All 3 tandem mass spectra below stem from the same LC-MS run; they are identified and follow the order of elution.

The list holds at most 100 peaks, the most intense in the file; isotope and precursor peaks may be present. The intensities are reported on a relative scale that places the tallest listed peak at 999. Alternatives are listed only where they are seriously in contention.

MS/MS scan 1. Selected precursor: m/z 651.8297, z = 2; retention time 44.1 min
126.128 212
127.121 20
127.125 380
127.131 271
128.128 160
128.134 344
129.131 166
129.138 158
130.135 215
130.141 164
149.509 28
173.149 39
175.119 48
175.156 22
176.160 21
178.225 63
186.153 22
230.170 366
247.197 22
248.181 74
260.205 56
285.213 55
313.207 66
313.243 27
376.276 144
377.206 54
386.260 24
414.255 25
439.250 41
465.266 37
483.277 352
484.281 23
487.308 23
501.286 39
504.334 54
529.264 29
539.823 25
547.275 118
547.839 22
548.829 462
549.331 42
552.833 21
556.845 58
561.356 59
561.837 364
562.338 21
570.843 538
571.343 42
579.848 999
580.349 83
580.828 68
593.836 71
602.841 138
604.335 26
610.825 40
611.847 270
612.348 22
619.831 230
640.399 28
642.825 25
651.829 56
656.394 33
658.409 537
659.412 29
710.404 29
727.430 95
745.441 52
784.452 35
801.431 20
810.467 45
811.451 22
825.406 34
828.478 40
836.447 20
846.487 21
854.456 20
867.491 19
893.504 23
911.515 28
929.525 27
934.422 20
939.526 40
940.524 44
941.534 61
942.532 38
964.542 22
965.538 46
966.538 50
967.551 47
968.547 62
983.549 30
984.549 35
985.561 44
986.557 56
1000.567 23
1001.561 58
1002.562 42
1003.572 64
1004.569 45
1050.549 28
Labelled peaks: 376.276 y1 +K[TMT6plex], 504.334 y2 +Q, 561.356 y3 +G, 658.409 y4 +P, 825.406 y5 +S[Phospho], 377.206 b1 +[TMT6plex]-M[Oxidation], 487.308 y2-NH3, 640.399 y4-H2O, 727.430 y5-H3PO4, 828.478 y6-H3PO4, 414.255 b2-CH4SO, 547.275 b3-H3PO4, 602.841 precursor-H3PO4++, 619.831 precursor-CH4SO++, 642.825 precursor-H2O++, 651.829 precursor++, 230.170 whole tag, 126.128 tag reporter, 127.121 tag reporter, 127.125 tag reporter, 127.131 tag reporter, 128.128 tag reporter, 128.134 tag reporter, 129.131 tag reporter, 129.138 tag reporter, 130.135 tag reporter, 130.141 tag reporter, 659.412 y4 isotope
Possible peptides:
#1 [TMT6plex]-M[Oxidation]TS[Phospho]PGQK[TMT6plex] | 98%
Formula: C46[13C]8H94N11[15N]2O19PS

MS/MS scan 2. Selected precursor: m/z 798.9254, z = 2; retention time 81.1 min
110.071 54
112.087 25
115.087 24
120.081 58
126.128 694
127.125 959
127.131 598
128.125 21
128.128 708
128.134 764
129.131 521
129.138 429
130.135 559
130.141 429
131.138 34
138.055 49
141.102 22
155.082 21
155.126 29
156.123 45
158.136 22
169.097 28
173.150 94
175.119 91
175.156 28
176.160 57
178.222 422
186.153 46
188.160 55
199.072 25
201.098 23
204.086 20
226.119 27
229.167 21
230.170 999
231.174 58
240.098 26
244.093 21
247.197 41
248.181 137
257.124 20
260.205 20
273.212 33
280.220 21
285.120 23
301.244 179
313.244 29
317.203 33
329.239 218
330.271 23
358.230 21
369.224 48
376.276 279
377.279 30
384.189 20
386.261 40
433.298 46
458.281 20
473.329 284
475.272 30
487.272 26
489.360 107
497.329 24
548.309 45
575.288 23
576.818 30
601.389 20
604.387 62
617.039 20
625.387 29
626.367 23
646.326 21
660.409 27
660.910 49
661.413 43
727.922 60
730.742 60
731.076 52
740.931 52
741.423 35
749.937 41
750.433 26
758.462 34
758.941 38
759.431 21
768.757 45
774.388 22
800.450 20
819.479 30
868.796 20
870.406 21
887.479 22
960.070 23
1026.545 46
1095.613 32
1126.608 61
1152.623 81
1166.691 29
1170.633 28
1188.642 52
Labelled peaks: 376.276 y1 +K[TMT6plex], 473.329 y2 +P, 329.239 b1 +[TMT6plex]-V, 497.329 b3 +PA, 1170.633 y10-H3PO4, 1026.545 b9-H3PO4, 301.244 a1, 749.937 precursor-H3PO4++, 230.170 whole tag, 126.128 tag reporter, 127.125 tag reporter, 127.131 tag reporter, 128.125 tag reporter, 128.128 tag reporter, 128.134 tag reporter, 129.131 tag reporter, 129.138 tag reporter, 130.135 tag reporter, 130.141 tag reporter, 131.138 tag reporter, 231.174 whole tag isotope, 377.279 y1 isotope, 750.433 precursor-H3PO4++ isotope
Possible peptides:
#1 [TMT6plex]-VPAASNSTS[Phospho]PK[TMT6plex] | 85%
#2 [TMT6plex]-VPAASNST[Phospho]SPK[TMT6plex] | 15%
Localization is not certain.
Formula: C60[13C]8H116N15[15N]2O24P

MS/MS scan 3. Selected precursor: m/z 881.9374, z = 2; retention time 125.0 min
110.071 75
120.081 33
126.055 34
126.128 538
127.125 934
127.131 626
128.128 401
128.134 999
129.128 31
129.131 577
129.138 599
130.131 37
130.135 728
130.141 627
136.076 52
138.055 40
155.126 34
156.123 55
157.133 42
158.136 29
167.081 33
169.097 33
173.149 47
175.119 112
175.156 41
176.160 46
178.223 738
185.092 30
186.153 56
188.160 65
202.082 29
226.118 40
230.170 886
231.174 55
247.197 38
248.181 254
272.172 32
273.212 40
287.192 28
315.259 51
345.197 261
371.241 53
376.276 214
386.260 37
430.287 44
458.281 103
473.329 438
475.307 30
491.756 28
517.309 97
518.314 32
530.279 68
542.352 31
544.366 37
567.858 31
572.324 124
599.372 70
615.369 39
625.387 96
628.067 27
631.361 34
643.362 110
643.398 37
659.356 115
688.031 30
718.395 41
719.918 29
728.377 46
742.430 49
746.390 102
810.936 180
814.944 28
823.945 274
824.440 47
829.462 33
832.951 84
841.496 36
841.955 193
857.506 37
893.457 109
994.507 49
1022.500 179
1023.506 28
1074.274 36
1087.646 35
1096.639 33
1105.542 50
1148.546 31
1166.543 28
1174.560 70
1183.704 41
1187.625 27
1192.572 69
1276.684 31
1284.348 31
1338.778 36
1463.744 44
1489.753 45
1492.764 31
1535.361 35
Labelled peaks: 376.276 y1 +K[TMT6plex], 473.329 y2 +P, 345.197 b1 +[TMT6plex]-D, 458.281 b2 +L, 572.324 b3 +N, 659.356 b4 +S, 746.390 b5 +S, 893.457 b6 +F, 1022.500 b7 +E, 542.352 y3-H3PO4, 643.398 y4-H3PO4, 728.377 b5-H2O, 1105.542 b8-H2O, 1192.572 b9-H3PO4, 430.287 a2, 631.361 a4, 718.395 a5, 994.507 a7, 832.951 precursor-H3PO4++, 120.081 imm(F), 230.170 whole tag, 126.128 tag reporter, 127.125 tag reporter, 127.131 tag reporter, 128.128 tag reporter, 128.134 tag reporter, 129.128 tag reporter, 129.131 tag reporter, 129.138 tag reporter, 130.131 tag reporter, 130.135 tag reporter, 130.141 tag reporter, 231.174 whole tag isotope, 1023.506 b7 isotope
Possible peptides:
#1 [TMT6plex]-DLNSSFETS[Phospho]PK[TMT6plex] | 90%
#2 [TMT6plex]-DLNSSFET[Phospho]SPK[TMT6plex] | 10%
Localization is not certain.
Formula: C68[13C]8H122N15[15N]2O28P

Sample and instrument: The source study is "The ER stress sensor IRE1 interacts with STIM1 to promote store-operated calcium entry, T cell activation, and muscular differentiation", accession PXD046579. Organism: Mus musculus. Recorded for this sample: strain: mouse embryonic fibroblasts; material: cells; medium: 25 mM glucose medium; extract: Fe-NTA phosphopeptide enrichment; mixed genotypes: IRE1 knockout and IRE1 knockout with IRE1-HA re-expression. The proteins had been digested by trypsin. These are HCD spectra acquired on Orbitrap Fusion Lumos.